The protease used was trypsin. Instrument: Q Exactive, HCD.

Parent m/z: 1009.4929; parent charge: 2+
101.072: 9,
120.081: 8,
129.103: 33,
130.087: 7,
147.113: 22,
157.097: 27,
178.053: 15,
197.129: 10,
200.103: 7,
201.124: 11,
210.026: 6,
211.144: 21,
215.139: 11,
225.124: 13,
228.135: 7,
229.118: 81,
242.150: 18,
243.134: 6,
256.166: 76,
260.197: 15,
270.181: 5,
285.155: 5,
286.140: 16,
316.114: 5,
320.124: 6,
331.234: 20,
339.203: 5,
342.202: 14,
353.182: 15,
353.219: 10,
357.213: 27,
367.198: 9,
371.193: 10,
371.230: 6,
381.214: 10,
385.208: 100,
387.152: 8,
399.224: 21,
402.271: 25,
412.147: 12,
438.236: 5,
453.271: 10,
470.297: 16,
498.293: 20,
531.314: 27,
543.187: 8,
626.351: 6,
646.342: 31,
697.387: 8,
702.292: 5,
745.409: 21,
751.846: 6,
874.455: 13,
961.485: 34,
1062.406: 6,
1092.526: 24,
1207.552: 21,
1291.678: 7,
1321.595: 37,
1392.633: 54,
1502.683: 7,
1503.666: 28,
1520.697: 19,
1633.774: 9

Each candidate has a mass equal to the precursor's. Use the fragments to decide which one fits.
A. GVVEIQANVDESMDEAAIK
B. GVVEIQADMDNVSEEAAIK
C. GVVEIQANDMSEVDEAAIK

It is C, GVVEIQANDMSEVDEAAIK. b and y ions matched to peaks: 17 for A, 15 for B and 21 for C.

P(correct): 99%
Explained peaks: 101.07: Q immonium, 129.10: a2, 130.09: y1-NH3, 147.11: y1, 157.10: b2, 200.10: internal-QA, 201.12: internal-VE-CO, 215.14: internal-EI-CO, 225.12: internal-EI-H2O, 229.12: internal-VE, 242.15: internal-IQ, 243.13: internal-EI, 256.17: b3, 260.20: y2, 316.11: internal-DEA, 331.23: y3, 342.20: internal-VEI, 353.18: internal-EIQ-H2O, 357.21: a4, 367.20: b4-H2O, 371.19: internal-EIQ, 385.21: b4, 387.15: internal-DEAA, 402.27: y4, 470.30: a5, 498.29: b5, 531.31: y5, 626.35: b6, 646.34: y6, 697.39: b7, 745.41: y7, 751.85: y14-H2O^2, 874.46: y8, 961.49: y9, 1092.53: y10, 1207.55: y11, 1321.60: y12, 1392.63: y13, 1502.68: y14-H2O, 1503.67: y14-NH3, 1520.70: y14, 1633.77: y15